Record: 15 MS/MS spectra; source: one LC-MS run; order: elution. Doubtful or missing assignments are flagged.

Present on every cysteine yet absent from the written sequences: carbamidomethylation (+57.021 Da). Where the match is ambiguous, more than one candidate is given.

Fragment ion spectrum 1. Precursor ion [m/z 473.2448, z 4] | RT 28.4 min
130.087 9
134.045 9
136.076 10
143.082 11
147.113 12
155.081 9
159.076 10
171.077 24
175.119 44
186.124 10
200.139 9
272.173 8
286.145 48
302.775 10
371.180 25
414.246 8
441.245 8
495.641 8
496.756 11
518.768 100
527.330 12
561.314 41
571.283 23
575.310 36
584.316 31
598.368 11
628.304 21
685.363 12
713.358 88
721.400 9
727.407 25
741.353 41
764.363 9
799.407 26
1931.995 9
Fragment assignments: internal-P(+15.99)G-CO 143.08; internal-PG 155.08; internal-TG 159.08; internal-P(+15.99)G 171.08; y1 175.12; y5++ 286.15; y7++ 371.18; b11++ 518.77; y5 571.28; b12++ 575.31; y6 628.30; y7 741.35
Matches:
1) RGARGEPGPTGLP(+15.99)GPP(+15.99)GER 0.35

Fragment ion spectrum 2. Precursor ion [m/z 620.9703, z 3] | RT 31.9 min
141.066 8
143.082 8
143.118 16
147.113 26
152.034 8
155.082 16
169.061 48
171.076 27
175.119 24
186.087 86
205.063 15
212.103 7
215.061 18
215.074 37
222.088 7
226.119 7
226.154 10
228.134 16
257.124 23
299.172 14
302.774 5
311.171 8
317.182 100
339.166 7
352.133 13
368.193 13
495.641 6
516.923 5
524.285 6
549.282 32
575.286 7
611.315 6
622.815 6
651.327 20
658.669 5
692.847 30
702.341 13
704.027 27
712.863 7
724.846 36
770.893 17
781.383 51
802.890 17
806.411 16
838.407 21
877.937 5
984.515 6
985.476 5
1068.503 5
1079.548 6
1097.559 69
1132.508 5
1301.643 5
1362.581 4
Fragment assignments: internal-AA 143.08; y1 147.11; internal-GP 155.08; b2-NH3 169.06; internal-P(+15.99)G 171.08; b2 186.09; internal-M(+15.99)G 205.06; internal-PK 226.15; internal-AGV 228.13; b3 257.12; y3-H2O 299.17; y3 317.18; internal-M(+15.99)GF 352.13; internal-P(+15.99)GPKGA 524.29; y12++ 549.28; y13++ 622.82; y14++ 651.33; y15-CH4SO++ 692.85; y8 702.34; y15++ 724.85; y17-CH4SO++ 770.89; y17++ 802.89; y18-CH4SO++ 806.41; y18++ 838.41; y11 984.52; y12-H2O 1079.55; y12 1097.56; y14 1301.64
Matches:
1) GQAGVM(+15.99)GFP(+15.99)GPKGAAGEP(+15.99)GK 0.75

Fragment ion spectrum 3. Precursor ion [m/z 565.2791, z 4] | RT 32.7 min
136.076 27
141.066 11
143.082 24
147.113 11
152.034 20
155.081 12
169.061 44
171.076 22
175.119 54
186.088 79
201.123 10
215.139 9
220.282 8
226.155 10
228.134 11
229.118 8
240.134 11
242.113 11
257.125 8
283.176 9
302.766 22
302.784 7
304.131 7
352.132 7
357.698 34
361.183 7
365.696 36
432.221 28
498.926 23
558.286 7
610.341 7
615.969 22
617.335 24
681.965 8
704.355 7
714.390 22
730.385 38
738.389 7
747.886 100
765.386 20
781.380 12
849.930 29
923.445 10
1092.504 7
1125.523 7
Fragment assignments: internal-AA 143.08; internal-PG 155.08; b2-NH3 169.06; internal-P(+15.99)G 171.08; y1 175.12; b2 186.09; internal-PK 226.16; internal-AGV 228.13; b3 257.13; internal-GPK 283.18; internal-GVM(+15.99) 304.13; internal-M(+15.99)GF 352.13; y3 361.18; y7++ 365.70; y4 432.22; y16+++ 498.93; y19+++ 615.97; y6 617.34; y7 730.39; y16++ 747.89; y18++ 849.93; y19++ 923.45
Matches:
1) GQAGVM(+15.99)GFPGPKGAAGEP(+15.99)GKAGER 0.35

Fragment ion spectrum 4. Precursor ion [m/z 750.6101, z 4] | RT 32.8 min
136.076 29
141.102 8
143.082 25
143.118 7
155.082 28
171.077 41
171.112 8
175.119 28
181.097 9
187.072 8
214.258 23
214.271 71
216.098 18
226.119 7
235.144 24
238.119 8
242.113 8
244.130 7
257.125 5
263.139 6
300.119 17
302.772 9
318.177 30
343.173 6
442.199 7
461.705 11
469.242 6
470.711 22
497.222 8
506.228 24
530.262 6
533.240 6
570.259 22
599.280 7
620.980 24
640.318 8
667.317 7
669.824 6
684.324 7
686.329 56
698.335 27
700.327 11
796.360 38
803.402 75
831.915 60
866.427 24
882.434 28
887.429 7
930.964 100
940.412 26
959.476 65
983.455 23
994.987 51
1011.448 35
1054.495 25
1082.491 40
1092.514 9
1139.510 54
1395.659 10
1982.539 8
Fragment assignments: internal-AA 143.08; internal-IG-CO 143.12; internal-GP 155.08; internal-P(+15.99)G 171.08; internal-IG 171.11; b2 187.07; internal-SGA 216.10; internal-AGP 226.12; internal-GPS 242.11; y2-NH3 244.13; internal-GAAG 257.13; internal-P(+15.99)GE 300.12; y3 318.18; b3 343.17; b9++ 442.20; b10-H2O++ 461.71; b10++ 470.71; b11-H2O++ 497.22; b11++ 506.23; y5 530.26; b13++ 570.26; y20+++ 620.98; b7 667.32; y14++ 669.82; y15++ 698.34; y7 700.33; b8 796.36; y17++ 803.40; y18++ 831.92; y19++ 882.43; y20++ 930.96; b10 940.41; y21++ 959.48; a11 983.46; y22++ 994.99; b11 1011.45; a12 1054.50; b12 1082.49; b13 1139.51; y15 1395.66
Matches:
1) GERGPP(+15.99)GESGAAGPTGPIGSRGPSGPP(+15.99)GPDGNK 0.60
2) GERGP(+15.99)PGESGAAGPTGPIGSRGPSGPP(+15.99)GPDGNK 0.10
The fragments leave the site open.

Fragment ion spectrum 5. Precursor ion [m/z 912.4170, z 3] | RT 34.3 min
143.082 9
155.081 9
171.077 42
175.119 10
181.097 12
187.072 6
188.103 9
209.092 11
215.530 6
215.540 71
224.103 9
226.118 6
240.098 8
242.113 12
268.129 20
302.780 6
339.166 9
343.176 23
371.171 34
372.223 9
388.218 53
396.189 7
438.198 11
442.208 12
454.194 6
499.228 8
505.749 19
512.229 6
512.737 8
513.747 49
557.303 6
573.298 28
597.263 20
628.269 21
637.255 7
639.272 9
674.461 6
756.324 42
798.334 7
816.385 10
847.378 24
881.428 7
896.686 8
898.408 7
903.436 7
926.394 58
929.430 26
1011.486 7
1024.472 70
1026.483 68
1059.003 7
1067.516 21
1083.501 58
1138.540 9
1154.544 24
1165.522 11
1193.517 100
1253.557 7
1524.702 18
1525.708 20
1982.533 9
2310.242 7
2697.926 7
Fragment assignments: internal-P(+15.99)G-CO 143.08; internal-GP 155.08; internal-P(+15.99)G 171.08; internal-GE 187.07; b3-H2O 224.10; internal-AGP 226.12; b3 242.11; internal-P(+15.99)GP 268.13; internal-AGPP(+15.99) 339.17; y4 388.22; internal-P(+15.99)GPP(+15.99)G 438.20; internal-PP(+15.99)GAD 454.19; internal-P(+15.99)GDRG 499.23; b11++ 512.23; y11++ 513.75; y6 573.30; b13++ 597.26; internal-P(+15.99)GDRGE 628.27; b8 756.32; y9 816.39; b10 926.39; y10 929.43; y11 1026.48; y12 1083.50; y13 1154.54; a13 1165.52; b13 1193.52; y17-H2O 1524.70; y17-H2O isotope 1525.71
Matches:
1) GAP(+15.99)GDRGEP(+15.99)GPP(+15.99)GP(+15.99)AGFAGPP(+15.99)GADGQP(+15.99)GAK 0.35

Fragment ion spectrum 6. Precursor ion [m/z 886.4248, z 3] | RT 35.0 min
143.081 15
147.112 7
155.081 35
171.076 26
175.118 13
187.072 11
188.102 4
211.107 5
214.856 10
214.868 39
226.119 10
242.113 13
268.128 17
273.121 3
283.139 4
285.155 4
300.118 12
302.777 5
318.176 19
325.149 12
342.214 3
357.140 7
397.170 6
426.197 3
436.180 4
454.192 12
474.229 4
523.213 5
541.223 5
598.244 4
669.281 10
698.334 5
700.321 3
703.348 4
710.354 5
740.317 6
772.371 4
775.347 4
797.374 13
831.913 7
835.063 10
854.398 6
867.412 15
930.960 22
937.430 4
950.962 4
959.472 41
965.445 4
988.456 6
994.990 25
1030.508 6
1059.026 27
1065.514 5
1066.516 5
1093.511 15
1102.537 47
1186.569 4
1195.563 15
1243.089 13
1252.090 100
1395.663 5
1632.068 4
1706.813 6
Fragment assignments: internal-AA 143.08; y1 147.11; b2 155.08; internal-P(+15.99)G 171.08; internal-GE 187.07; internal-PP(+15.99) 211.11; internal-AGP 226.12; internal-GPS 242.11; b3 268.13; internal-P(+15.99)GE 300.12; y3 318.18; b4 325.15; internal-PP(+15.99)GE 397.17; a5 426.20; b5-H2O 436.18; b5 454.19; b6-H2O 523.21; b6 541.22; b7 598.24; b8 669.28; y15++ 698.33; y7 700.32; b9 740.32; y8 797.37; y18++ 831.91; y28+++ 835.06; y9 854.40; y29+++ 867.41; y21-NH3++ 950.96; y21++ 959.47; y22++ 994.99; y23++ 1030.51; y24++ 1059.03; y25++ 1102.54; y27-H2O++ 1186.57; y27++ 1195.56; y28-H2O++ 1243.09; y28++ 1252.09; y15 1395.66
Matches:
1) GPP(+15.99)GESGAAGPTGPIGSRGPSGPP(+15.99)GPDGNK 0.70

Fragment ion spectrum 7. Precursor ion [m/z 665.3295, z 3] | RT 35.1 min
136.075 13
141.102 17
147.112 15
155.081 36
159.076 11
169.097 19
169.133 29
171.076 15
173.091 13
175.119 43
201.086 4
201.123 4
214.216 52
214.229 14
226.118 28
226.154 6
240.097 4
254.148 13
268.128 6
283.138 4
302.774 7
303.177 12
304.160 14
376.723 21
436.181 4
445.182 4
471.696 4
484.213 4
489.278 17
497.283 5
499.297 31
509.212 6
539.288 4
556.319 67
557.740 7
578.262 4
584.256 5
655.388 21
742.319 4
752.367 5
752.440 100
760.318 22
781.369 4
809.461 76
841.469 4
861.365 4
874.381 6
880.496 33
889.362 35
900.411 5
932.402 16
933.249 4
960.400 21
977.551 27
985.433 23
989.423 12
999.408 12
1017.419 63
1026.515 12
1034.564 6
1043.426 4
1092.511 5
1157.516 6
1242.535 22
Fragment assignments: no assignments
Matches: not identified

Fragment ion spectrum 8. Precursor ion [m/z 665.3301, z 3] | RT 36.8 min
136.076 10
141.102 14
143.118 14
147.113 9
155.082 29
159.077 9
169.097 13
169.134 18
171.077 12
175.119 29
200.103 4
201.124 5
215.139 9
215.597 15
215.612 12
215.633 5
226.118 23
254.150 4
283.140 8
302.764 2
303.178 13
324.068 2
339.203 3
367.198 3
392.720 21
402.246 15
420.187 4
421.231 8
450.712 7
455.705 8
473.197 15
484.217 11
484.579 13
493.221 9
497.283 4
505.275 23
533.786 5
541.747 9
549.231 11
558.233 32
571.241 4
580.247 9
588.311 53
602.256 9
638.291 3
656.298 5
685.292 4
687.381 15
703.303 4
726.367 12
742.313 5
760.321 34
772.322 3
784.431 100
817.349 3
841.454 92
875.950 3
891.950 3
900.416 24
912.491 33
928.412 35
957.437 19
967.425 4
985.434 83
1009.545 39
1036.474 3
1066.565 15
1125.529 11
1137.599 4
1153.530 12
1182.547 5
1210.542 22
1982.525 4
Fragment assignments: no assignments
Matches: no confident match

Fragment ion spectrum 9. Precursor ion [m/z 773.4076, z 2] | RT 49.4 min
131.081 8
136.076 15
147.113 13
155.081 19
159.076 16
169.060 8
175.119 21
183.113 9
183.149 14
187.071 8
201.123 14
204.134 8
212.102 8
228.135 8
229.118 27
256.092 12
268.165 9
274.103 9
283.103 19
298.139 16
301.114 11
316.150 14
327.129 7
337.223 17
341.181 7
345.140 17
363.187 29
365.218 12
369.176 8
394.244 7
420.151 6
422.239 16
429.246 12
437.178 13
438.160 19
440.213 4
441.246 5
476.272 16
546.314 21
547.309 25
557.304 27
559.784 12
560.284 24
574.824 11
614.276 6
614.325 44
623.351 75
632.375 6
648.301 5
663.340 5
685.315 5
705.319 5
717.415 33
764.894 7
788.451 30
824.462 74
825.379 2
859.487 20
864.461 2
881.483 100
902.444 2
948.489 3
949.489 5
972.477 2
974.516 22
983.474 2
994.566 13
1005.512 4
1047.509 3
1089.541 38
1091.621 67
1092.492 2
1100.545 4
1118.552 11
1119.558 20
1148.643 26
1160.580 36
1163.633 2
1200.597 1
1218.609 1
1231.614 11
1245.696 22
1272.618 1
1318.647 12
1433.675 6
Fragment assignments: internal-PG 155.08; a2 159.08; b2-H2O 169.06; y1 175.12; b2 187.07; internal-NP 212.10; internal-GPL 268.17; b3-H2O 283.10; b3 301.11; internal-PGPL 365.22; internal-PGPLG 422.24; b5-H2O 437.18; b5-NH3 438.16; y9++ 441.25; y11++ 546.31; y5 557.30; y12++ 574.82; y6 614.33; y13++ 623.35; b7-NH3 648.30; b8-NH3 705.32; prec-NH3++ 764.89; y8 824.46; y9-NH3 864.46; y9 881.48; b11-NH3 972.48; y10 994.57; y11 1091.62; y12 1148.64; y13 1245.70; b14 1272.62
Matches:
1) EGNPGPLGPIGP(+15.99)P(+15.99)GVR 0.75

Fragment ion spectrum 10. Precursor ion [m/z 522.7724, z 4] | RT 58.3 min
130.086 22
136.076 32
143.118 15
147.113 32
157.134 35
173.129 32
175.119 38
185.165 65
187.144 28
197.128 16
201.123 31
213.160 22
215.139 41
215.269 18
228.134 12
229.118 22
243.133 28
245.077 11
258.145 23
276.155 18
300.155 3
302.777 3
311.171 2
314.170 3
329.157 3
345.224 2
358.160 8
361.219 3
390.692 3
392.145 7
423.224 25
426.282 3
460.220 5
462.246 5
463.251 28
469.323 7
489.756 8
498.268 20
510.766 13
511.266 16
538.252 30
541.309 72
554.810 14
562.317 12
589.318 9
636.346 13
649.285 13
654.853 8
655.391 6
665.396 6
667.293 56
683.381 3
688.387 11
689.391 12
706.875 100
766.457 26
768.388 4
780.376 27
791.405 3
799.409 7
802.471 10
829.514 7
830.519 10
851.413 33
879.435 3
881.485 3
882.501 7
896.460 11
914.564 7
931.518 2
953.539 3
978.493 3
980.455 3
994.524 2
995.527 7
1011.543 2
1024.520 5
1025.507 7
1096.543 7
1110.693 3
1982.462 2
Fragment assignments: y1-NH3 130.09; y1 147.11; a2 185.17; b2 213.16; internal-LE-CO 215.14; internal-NL 228.13; internal-LE 243.13; internal-ED 245.08; y2-H2O 258.15; y2 276.16; b6-NH3++ 311.17; internal-LEA 314.17; internal-GRD 329.16; internal-LED 358.16; y6++ 390.69; internal-EDF 392.15; y3 423.22; b4 426.28; b9-NH3++ 489.76; b9++ 498.27; y4 538.25; b5 541.31; b10++ 554.81; y5-H2O 649.29; b12++ 654.85; y5 667.29; b7 766.46; y6 780.38; y7 851.41; b8 881.49; b9-NH3 978.49; y8 980.46; b9 995.53
Matches:
1) LVGRDPKN(+0.98)NLEALEDFEK 0.80
2) LVGRDPKNN(+0.98)LEALEDFEK 0.15
The fragments leave the site open.
Taxon: Homo sapiens

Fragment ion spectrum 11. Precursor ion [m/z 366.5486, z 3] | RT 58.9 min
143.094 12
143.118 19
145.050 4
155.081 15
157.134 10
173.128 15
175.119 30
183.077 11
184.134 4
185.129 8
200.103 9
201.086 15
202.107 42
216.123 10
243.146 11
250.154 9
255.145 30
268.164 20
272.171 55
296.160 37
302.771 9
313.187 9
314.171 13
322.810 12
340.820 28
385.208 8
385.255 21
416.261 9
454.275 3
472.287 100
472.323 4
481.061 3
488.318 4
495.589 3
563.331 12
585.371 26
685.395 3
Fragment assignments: internal-AL-CO 157.13; y1 175.12; b2-H2O 183.08; internal-AL 185.13; internal-AQ 200.10; b2 201.09; y2-NH3 255.15; y2 272.17; b3-H2O 296.16; internal-LAQ 313.19; b3 314.17; b4 385.21; y3 385.26; y4-H2O 454.28; y4 472.29; y5 585.37
Matches:
1) Q(+0.98)ALAQISLPR 0.95
Calculated mass: 1096.6241 Da
Taxon: Homo sapiens

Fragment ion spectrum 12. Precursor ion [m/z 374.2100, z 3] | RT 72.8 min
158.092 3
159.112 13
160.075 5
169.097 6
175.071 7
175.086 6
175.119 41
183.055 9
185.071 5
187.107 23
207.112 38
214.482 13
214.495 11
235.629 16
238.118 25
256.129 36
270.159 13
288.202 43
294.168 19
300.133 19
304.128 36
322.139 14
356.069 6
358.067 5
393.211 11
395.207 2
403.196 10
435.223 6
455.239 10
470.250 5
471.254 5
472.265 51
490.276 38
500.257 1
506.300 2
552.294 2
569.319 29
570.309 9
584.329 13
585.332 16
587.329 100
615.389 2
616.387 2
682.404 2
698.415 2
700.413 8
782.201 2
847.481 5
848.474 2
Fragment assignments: y1-NH3 158.09; a2 159.11; b2-H2O 169.10; internal-SS 175.07; y1 175.12; b2 187.11; b3-H2O 256.13; y2 288.20; y4++ 294.17; internal-PW(+15.99) 300.13; internal-SSF-H2O 304.13; internal-SSF 322.14; b4-H2O 403.20; internal-SSFL 435.22; y3-H2O 472.27; y3 490.28; y4-H2O 569.32; y4 587.33; y5 700.41; y6 847.48
Matches:
1) VSSFLPW(+15.99)IR 0.75

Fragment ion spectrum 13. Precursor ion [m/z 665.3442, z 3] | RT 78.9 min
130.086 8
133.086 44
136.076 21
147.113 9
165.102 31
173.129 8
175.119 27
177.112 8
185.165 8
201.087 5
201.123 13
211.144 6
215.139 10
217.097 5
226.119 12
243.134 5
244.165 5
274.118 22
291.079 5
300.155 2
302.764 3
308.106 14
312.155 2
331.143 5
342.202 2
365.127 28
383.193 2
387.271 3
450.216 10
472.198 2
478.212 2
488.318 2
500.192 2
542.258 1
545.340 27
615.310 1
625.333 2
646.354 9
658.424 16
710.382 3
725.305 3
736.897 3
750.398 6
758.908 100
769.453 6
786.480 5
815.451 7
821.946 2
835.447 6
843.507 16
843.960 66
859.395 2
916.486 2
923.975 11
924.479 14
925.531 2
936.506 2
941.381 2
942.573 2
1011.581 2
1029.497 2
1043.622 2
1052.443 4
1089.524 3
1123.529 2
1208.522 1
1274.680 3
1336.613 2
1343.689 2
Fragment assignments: internal-TV-CO 173.13; y1 175.12; internal-TV 201.12; internal-LP 211.14; internal-PQ 226.12; b2 308.11; internal-CGL 331.14; b3 365.13; y3 387.27; a4 450.22; b4 478.21; y4 488.32; y5 545.34; y12++ 646.35; y6 658.42; y13++ 710.38; y14-NH3++ 750.40; y14++ 758.91; y7-NH3 769.45; y7 786.48; y15++ 815.45; y16-NH3++ 835.45; y8 843.51; y16++ 843.96; y17++ 923.98; y17++ isotope 924.48; y9 942.57; y10 1043.62; b9 1052.44; y12-NH3 1274.68
Matches:
1) FCGLPQPETVGQLGTVLR, carrying a sodium ion in place of a proton (+21.982 Da) at an undetermined site 0.90
Taxon: Homo sapiens

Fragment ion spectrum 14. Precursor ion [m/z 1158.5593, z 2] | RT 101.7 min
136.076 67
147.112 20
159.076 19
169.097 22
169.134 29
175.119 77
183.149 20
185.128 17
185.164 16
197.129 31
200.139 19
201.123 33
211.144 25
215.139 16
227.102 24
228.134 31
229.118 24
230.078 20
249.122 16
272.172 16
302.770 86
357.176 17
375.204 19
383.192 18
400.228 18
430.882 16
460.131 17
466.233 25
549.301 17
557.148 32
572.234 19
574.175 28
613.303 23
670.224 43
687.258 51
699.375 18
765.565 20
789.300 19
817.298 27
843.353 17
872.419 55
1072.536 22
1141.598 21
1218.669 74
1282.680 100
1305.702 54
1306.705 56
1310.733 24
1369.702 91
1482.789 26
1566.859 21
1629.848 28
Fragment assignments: y1 147.11; b2 230.08; internal-NIF 375.20; b4 460.13; y4 466.23; y5-CH4SO 549.30; b5-NH3 557.15; b5 574.18; y5 613.30; b6 687.26; b7-NH3 817.30; y8 872.42; y10 1072.54; y12-CH4SO 1218.67; y12 1282.68; y13-CH4SO 1305.70; y13-CH4SO isotope 1306.71; y13 1369.70; y14 1482.79; y15 1629.85
Matches:
1) NN(+0.98)N(+0.98)DNIFLSPLSISTAFAM(+15.99)TK 0.80
2) N(+0.98)NN(+0.98)DNIFLSPLSISTAFAM(+15.99)TK 0.15
The fragments leave the site open.
Taxon: Bos taurus

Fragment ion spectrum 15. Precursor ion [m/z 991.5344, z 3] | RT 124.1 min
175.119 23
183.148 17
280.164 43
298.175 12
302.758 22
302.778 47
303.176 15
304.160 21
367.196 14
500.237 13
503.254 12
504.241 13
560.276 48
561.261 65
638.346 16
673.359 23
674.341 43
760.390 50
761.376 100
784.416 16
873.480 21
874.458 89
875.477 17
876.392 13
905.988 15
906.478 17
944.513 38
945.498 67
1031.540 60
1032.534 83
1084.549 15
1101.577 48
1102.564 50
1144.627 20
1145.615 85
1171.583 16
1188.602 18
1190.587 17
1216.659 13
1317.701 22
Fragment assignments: y1 175.12; internal-LSP-H2O 280.16; internal-LSP 298.18; y2 304.16; y4 504.24; y6 674.34; y7 761.38; y8 874.46; y9 945.50; y10 1032.53; b11-NH3 1084.55; b11 1101.58; y11 1145.62; b12-NH3 1171.58; b12 1188.60; y12 1216.66; y13 1317.70
Matches:
1) SSTSPTTNVLLSPLSVATALSALSLGAEQ(+0.98)R 0.85
Calculated mass: 2971.5714 Da
Taxon: Homo sapiens

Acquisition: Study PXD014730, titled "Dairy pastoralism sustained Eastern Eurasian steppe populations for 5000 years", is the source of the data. This one is from Homo sapiens. Ancient dental calculus from individuals at archaeological sites in the Eastern Eurasian steppe was analysed by shotgun proteomics to detect dietary milk proteins. The aim was to date the onset of ruminant and horse dairying across about 5000 years. Sample conditions: material: dental calculus; extract: demineralized, SP3 protein extraction. Peptides were produced with trypsin as the protease. Data acquired on Q Exactive.